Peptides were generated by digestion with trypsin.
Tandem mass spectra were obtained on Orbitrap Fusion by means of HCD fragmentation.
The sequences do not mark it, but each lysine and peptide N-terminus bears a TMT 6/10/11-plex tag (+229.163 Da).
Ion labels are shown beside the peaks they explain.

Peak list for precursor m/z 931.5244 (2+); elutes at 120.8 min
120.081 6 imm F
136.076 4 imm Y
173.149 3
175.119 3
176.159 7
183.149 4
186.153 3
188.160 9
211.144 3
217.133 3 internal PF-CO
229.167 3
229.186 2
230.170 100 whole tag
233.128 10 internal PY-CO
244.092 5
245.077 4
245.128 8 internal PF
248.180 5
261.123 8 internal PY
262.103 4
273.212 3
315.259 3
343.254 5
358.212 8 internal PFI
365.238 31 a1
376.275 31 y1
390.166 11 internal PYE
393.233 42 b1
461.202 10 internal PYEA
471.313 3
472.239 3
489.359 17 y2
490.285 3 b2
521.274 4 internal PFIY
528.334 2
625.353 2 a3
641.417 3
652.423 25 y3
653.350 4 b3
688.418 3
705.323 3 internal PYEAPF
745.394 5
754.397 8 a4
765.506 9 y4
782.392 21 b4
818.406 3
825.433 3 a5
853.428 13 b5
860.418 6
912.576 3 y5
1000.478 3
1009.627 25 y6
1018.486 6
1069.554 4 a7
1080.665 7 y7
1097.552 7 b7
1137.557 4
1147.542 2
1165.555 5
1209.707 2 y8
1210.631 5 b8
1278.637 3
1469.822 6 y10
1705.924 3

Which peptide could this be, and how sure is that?
YPYEAPFIYLK 0.99

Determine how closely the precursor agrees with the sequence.
A theoretical m/z of 931.5289 puts the error at -4.8 ppm.

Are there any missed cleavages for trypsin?
Zero missed sites.

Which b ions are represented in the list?
b1, b2, b3, b4, b5, b7 and b8.